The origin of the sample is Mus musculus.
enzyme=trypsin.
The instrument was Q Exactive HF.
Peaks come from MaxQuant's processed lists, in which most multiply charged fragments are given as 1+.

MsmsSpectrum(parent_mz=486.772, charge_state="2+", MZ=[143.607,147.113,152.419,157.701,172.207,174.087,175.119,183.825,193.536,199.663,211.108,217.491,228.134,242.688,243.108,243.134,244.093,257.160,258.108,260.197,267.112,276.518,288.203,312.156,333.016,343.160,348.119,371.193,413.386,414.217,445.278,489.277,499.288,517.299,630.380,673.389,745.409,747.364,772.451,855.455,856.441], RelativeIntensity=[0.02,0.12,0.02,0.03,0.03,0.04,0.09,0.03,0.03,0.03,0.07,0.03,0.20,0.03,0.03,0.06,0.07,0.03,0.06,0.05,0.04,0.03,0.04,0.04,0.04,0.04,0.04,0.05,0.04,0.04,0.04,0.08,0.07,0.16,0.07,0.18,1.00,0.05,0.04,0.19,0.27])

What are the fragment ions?
y1 = 147.113, b2-NH3 = 211.108, b2 = 228.134, int(IE) = 243.134, int(QD) = 244.093, int(EQ) = 258.108, y2 = 260.197, b3 = 343.160, int(IEQ) = 371.193, y4-H2O = 499.288, y4 = 517.299, y5 = 630.380, y6 = 745.409, y7-H2O = 855.455, y7-NH3 = 856.441

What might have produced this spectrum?
VQDIEQLK
Assignment confidence: 99%